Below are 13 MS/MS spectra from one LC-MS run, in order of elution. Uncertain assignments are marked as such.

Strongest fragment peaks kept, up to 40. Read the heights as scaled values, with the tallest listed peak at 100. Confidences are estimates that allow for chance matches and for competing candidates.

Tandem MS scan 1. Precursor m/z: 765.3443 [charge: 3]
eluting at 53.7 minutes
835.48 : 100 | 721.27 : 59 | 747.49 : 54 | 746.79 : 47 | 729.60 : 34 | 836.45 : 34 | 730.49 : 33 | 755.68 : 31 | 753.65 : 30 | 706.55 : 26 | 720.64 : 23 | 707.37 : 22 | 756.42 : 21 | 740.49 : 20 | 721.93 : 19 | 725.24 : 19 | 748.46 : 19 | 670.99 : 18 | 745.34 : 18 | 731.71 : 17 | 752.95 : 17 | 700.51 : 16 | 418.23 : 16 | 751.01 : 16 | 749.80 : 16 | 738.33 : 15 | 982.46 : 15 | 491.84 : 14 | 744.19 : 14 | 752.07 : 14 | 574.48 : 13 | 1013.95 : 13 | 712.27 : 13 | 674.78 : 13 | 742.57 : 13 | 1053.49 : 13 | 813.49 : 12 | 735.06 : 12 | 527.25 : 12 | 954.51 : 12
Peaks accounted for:
m/z 738.33: y6
m/z 835.48: y7
m/z 418.23: y7++
m/z 982.46: y8
m/z 491.84: y8++
m/z 954.51: b8
m/z 1053.49: b9
m/z 527.25: b9++
m/z 729.60: b13++
m/z 836.45: y7 isotope
Peptide call: LHPADEQYVNGSFPDDADFR picked at isotope +1
Confidence: 0.80
Runners-up: LHPADEQYVN(deam)GSFPDDADFR, 0.10
Deamidation and a 13C precursor both add about 1 Da.
Species: Haloferax volcanii
Precursor neutral mass: 2293.011 Da (M+1 peak)

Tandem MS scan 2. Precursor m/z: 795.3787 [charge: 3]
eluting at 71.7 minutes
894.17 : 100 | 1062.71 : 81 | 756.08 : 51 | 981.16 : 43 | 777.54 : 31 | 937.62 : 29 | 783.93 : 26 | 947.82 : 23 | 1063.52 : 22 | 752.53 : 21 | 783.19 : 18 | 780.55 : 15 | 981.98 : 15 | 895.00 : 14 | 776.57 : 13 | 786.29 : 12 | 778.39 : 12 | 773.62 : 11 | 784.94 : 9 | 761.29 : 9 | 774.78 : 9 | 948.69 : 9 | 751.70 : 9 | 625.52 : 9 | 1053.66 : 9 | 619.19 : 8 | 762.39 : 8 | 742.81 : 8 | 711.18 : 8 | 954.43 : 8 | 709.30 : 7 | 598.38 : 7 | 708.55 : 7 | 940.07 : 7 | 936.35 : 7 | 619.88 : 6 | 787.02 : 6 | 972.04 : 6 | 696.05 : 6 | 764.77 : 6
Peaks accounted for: nothing assigned
Peptide call: no peptide assigned
Precursor neutral mass: 2383.114 Da

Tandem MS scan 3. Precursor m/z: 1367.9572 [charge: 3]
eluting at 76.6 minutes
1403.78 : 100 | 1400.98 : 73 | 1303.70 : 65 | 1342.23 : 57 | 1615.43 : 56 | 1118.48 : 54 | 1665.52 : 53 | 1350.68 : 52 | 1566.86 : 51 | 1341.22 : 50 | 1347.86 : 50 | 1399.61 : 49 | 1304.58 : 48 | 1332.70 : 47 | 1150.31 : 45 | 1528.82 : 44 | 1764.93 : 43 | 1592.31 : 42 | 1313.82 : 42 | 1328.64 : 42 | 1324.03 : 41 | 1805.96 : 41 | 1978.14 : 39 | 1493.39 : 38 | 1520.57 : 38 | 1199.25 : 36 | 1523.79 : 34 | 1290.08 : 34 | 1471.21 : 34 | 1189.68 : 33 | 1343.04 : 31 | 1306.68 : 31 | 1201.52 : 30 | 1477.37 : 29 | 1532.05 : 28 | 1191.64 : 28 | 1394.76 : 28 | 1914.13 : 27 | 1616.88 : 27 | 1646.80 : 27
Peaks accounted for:
m/z 1118.48: y9
m/z 1189.68: y10
m/z 1403.78: y12
m/z 1566.86: y13
m/z 1313.82: y25++
m/z 1471.21: y28++
m/z 1615.43: y32++
m/z 1399.61: b29++
m/z 1914.13: b38++
Peptide call: ITDSEILTSSGGDVTGSAISSSDAGNLYVN(deam)ADYNYESAEK
Confidence: 0.55
Precursor neutral mass: 4100.850 Da

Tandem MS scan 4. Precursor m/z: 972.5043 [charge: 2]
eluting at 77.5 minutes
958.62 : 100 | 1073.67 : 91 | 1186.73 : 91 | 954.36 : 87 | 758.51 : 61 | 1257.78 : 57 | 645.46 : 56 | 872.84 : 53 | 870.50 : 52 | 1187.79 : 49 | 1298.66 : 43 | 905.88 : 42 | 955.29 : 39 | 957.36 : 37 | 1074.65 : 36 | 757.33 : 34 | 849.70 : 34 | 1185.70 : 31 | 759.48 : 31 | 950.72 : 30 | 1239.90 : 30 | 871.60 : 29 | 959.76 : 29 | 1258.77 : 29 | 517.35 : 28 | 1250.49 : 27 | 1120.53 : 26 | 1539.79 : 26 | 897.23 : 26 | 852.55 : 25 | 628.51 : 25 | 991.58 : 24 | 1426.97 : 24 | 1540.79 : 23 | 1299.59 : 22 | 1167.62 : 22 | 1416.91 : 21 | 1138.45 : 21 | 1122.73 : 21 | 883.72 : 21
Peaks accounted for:
m/z 517.35: y4
m/z 645.46: y5
m/z 758.51: y6
m/z 871.60: y7
m/z 958.62: y8
m/z 1073.67: y9
m/z 1186.73: y10
m/z 1257.78: y11
m/z 757.33: b8
m/z 870.50: b9
m/z 1185.70: b12
m/z 1298.66: b13
m/z 1539.79: b15
m/z 852.55: b9-H2O
m/z 1167.62: b12-H2O
m/z 759.48: y6 isotope
m/z 959.76: y8 isotope
m/z 1074.65: y9 isotope
m/z 1187.79: y10 isotope
m/z 1258.77: y11 isotope
m/z 1299.59: b13 isotope
m/z 1540.79: b15 isotope
Peptide call: GVDLDDAALDSLIQLQEK picked at isotope +1
Confidence: 0.99
Explained intensity: 62%
Species: Haloferax volcanii
Precursor neutral mass: 1942.994 Da (M+1 peak)

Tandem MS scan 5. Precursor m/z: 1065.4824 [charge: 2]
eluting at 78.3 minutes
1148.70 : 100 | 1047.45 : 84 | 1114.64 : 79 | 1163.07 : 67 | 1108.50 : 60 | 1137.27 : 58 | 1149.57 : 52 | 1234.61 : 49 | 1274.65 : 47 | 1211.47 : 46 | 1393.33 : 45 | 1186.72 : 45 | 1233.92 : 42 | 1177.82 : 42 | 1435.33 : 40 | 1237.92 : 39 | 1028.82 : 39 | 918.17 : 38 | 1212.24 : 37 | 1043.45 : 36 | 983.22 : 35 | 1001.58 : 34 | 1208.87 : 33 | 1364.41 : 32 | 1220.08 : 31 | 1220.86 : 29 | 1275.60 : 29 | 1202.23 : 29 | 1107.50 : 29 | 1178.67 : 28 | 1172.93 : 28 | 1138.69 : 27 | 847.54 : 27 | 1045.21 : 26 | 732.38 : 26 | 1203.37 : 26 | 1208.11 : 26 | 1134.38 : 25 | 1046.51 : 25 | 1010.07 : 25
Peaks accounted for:
m/z 732.38: y6
m/z 1107.50: y9
m/z 1364.41: y12
m/z 1137.27: b10
Peptide call: LTEEYEDAADLM(ox)LDISER picked at isotope +1
Confidence: 0.65
Precursor neutral mass: 2128.950 Da (M+1 peak)

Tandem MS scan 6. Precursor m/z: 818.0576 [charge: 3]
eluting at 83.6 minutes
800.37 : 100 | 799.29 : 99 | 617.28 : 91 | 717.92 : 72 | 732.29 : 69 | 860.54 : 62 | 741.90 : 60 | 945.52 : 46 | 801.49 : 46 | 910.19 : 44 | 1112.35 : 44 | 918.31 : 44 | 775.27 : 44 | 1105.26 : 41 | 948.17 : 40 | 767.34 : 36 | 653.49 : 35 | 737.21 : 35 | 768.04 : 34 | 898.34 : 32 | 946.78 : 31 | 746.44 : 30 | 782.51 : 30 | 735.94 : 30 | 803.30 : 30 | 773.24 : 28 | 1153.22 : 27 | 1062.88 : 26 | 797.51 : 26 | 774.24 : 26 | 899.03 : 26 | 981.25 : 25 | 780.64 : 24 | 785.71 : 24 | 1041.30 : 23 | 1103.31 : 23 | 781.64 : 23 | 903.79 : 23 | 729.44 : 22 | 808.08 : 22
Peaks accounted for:
m/z 617.28: y6
m/z 732.29: y7
m/z 918.31: y9
m/z 1112.35: y21++
m/z 717.92: b13++
m/z 767.34: b14++
m/z 860.54: b16++
m/z 1153.22: b22++
m/z 808.08: b15-H2O++
Peptide call: DLPAFDLEDAFEAVVSDPNTASK picked at isotope +1
Confidence: 0.60
Precursor neutral mass: 2451.151 Da (M+1 peak)

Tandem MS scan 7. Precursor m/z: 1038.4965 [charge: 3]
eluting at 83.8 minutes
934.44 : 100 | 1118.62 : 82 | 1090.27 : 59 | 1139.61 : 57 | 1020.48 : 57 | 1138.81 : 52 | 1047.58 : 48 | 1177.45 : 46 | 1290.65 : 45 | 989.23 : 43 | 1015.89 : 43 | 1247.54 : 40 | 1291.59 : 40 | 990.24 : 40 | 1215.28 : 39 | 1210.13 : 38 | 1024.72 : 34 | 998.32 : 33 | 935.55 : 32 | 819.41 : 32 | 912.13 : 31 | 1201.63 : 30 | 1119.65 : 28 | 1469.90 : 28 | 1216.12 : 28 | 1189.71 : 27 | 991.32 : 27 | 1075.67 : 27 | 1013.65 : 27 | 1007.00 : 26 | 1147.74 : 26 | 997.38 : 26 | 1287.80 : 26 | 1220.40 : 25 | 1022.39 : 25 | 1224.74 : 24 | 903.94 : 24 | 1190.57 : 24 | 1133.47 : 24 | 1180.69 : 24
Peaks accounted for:
m/z 819.41: y7
m/z 934.44: y8
m/z 1047.58: y9
m/z 1118.62: y10
m/z 1189.71: y11
m/z 1290.65: y12
m/z 912.13: b16++
m/z 998.32: b18++
m/z 1090.27: b20++
m/z 1147.74: b21++
m/z 1247.54: b23++
m/z 1469.90: b27++
m/z 935.55: y8 isotope
m/z 1119.65: y10 isotope
m/z 1190.57: y11 isotope
m/z 1291.59: y12 isotope
Peptide call: KSEVDTEYNITSVDQLTAAIDAEDSELR picked at isotope +1
Confidence: 0.70
Runners-up: KSEVDTEYN(deam)ITSVDQLTAAIDAEDSELR, 0.10
Deamidation and a 13C precursor both add about 1 Da.
Precursor neutral mass: 3112.468 Da (M+1 peak)

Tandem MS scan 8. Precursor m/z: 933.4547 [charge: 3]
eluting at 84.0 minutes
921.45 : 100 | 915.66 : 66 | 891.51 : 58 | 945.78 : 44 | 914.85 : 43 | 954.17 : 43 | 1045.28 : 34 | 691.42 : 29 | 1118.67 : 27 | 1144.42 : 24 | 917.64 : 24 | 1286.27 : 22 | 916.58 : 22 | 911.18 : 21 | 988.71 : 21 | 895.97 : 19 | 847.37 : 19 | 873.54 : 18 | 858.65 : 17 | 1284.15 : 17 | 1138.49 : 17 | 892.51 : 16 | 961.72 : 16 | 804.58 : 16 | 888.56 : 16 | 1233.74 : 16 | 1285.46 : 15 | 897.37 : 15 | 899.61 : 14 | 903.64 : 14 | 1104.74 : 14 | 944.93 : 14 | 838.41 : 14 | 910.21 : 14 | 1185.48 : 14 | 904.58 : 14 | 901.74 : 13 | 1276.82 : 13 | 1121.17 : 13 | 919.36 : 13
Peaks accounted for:
m/z 691.42: y6
m/z 804.58: y7
m/z 891.51: y8
m/z 1104.74: y10
m/z 1233.74: y11
m/z 1121.17: y21++
m/z 1138.49: b11
m/z 847.37: b16++
m/z 954.17: b18++
m/z 1118.67: b21++
m/z 873.54: y8-H2O
m/z 988.71: b19-H2O++
m/z 1045.28: b20-H2O++
m/z 892.51: y8 isotope
Peptide call: QVTVEANDGSHVVDLENVSIETQTGR picked at isotope +1
Confidence: 0.75
Runners-up: Q(deam)VTVEANDGSHVVDLENVSIETQTGR, 0.10
Species: Haloferax volcanii
Precursor neutral mass: 2797.342 Da (M+1 peak)

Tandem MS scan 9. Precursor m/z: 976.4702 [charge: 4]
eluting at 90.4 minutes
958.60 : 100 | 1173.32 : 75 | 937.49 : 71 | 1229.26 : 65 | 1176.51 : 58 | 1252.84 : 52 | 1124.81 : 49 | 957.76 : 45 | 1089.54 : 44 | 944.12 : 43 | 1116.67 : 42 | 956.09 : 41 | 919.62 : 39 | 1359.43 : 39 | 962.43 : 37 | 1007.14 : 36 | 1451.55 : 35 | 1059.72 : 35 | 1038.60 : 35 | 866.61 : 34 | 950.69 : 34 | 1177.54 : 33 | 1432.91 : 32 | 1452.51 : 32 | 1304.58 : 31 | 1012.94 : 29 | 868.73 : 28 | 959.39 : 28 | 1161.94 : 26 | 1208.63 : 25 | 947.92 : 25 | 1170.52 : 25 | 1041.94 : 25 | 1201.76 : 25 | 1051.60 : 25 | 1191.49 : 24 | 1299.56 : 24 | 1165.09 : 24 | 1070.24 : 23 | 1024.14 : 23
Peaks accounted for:
m/z 866.61: y8
m/z 937.49: y9
m/z 1038.60: y10
m/z 1299.56: y13
m/z 1176.51: y33+++
m/z 950.69: b16++
m/z 1024.14: b17++
m/z 1059.72: b18++
m/z 1116.67: b19++
m/z 1173.32: b20++
m/z 1201.76: b21++
m/z 1359.43: b25++
m/z 1432.91: b26++
Peptide call: LYVNINEDEHGEPFELFANIGNSGGFTASFTEALAK picked at isotope +1
Confidence: 0.75
Precursor neutral mass: 3901.852 Da (M+1 peak)

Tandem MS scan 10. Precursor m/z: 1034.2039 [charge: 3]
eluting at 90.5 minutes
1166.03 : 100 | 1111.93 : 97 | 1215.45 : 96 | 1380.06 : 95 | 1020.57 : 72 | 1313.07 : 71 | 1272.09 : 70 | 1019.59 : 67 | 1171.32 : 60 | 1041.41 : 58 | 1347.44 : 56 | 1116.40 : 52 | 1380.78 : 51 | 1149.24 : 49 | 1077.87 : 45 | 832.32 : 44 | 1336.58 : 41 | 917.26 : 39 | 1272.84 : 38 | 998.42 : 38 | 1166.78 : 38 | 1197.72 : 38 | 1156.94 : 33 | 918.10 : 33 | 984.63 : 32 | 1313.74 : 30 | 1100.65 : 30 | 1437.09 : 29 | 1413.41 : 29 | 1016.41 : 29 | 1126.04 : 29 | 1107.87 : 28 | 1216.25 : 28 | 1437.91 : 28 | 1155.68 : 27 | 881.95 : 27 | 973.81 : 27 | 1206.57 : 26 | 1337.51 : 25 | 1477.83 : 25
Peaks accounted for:
m/z 1020.57: y9
m/z 832.32: y15++
m/z 881.95: y16++
m/z 917.26: y17++
m/z 973.81: y18++
m/z 1116.40: y21++
m/z 1166.03: y22++
m/z 1215.45: y23++
m/z 1272.09: y24++
m/z 1336.58: y25++
m/z 1380.06: y26++
m/z 1437.09: y27++
m/z 1041.41: b20++
m/z 1149.24: b22++
m/z 1313.07: b25++
m/z 1413.41: b27++
m/z 1477.83: b28++
m/z 984.63: b19++ or b9
m/z 1206.57: b23++ or y23-H2O++
Peptide call: DLLSELVVDAVLAVKDDDGIDTN(deam)NVSIEK
Confidence: 0.60
Runners-up: DLLSELVVDAVLAVKDDDGIDTNN(deam)VSIEK, 0.25
The fragments leave the site open.
Species: Haloferax volcanii
Precursor neutral mass: 3099.590 Da

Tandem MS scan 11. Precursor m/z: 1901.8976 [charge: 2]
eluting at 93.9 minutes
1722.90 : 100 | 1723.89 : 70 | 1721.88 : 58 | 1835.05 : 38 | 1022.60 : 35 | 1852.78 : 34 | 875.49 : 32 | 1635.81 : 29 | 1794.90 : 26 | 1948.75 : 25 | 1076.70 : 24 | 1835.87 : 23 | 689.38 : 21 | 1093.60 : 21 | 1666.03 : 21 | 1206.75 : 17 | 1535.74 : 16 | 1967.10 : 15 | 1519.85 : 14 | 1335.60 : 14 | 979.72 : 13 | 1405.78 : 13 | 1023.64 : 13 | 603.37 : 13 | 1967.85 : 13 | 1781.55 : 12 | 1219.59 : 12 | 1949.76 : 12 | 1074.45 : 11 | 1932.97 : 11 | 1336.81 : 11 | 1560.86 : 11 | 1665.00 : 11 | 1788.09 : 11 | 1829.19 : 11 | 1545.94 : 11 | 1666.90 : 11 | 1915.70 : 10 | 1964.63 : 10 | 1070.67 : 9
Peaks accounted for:
m/z 689.38: y7
m/z 875.49: y9
m/z 1022.60: y10
m/z 1093.60: y11
m/z 1206.75: y12
m/z 1335.60: y13
m/z 1665.00: y16
m/z 1721.88: y17
m/z 1835.05: y18
m/z 979.72: b9
m/z 1967.10: b18
m/z 1076.70: y11-NH3
m/z 1560.86: y15-NH3
m/z 1074.45: b10-H2O
m/z 1405.78: b13-H2O
m/z 1535.74: b14-NH3
m/z 1023.64: y10 isotope
Peptide call: DVFGNVEAFLDSEEVSDLIGSELELAFADSPSDVGK picked at isotope +2
Confidence: 0.65
Runners-up: DVFGDVEAFLDSEEVSDLIGSELELAFADSPSDVGK picked at isotope +1, 0.20; DVFGN(deam)VEAFLDSEEVSDLIGSELELAFADSPSDVGK picked at isotope +1, 0.05
Precursor neutral mass: 3801.781 Da (M+2 peak)

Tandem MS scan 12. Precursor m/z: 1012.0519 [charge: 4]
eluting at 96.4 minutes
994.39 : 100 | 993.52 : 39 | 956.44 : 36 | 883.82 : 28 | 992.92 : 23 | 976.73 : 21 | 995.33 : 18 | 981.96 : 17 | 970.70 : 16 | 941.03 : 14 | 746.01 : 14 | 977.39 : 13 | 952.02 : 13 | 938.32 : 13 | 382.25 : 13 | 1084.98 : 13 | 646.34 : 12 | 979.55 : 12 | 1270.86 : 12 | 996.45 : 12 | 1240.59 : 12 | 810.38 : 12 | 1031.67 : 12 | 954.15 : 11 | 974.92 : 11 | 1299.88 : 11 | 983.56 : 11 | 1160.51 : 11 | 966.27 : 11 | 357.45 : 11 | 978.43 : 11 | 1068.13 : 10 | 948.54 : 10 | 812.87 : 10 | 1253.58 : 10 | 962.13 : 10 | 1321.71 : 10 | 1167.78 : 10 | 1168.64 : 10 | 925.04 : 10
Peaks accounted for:
m/z 976.73: y8
m/z 1299.88: y11
m/z 993.52: y18++
m/z 1270.86: y34+++
m/z 646.34: b6-H2O or y5-NH3
Peptide call: M(ox)SAKETGQSLYERAYNTLLTGVAIMIPIVITLYVLR picked at isotope +1
Confidence: 0.25
Runners-up: MSAKETGQSLYERAYNTLLTGVAIM(ox)IPIVITLYVLR picked at isotope +1, 0.15; MSAKETGQSLYERAYN(deam)TLLTGVAIM(ox)IPIVITLYVLR, 0.05
Precursor neutral mass: 4044.178 Da (M+1 peak)

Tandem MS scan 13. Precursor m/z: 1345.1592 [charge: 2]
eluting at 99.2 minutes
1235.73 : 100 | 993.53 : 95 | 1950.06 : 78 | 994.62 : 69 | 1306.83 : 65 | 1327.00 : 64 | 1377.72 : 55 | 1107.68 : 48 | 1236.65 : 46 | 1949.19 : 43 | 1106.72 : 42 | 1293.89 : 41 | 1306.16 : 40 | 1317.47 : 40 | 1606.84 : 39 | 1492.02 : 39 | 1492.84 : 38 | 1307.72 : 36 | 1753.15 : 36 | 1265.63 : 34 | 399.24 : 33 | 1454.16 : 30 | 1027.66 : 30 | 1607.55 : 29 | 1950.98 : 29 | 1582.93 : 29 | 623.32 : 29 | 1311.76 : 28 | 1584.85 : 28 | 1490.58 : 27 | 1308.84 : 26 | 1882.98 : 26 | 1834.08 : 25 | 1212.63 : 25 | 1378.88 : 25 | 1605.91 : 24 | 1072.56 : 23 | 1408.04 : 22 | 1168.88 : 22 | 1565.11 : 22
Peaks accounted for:
m/z 993.53: y9
m/z 1106.72: y10
m/z 1235.73: y11
m/z 1306.83: y12
m/z 1377.72: y13
m/z 1605.91: y15
m/z 1834.08: y17
m/z 1949.19: y18
m/z 1311.76: b12
m/z 1454.16: b14
m/z 1582.93: b15
m/z 1753.15: b17
m/z 623.32: b6-H2O
m/z 1293.89: b12-H2O
m/z 1565.11: b15-H2O
m/z 994.62: y9 isotope
m/z 1236.65: y11 isotope
m/z 1307.72: y12 isotope
m/z 1378.88: y13 isotope
Peptide call: ELLVDAVDDLDLAAELGFDDAEAIR picked at isotope +1
Confidence: 0.35
Precursor neutral mass: 2688.304 Da (M+1 peak)

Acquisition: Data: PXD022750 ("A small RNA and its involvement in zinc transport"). The sample under study is from Haloferax volcanii. The sample: strain: H66; genotype: wild type; material: cells; extract: cytosolic fraction; medium: Hv-Ca medium with uracil; time: exponential phase (OD650 0.6-0.74). Digestion protease: trypsin. Spectra were recorded on LTQ Orbitrap Velos using CID fragmentation. Low-resolution MS/MS; allow 0.5 m/z on fragment masses.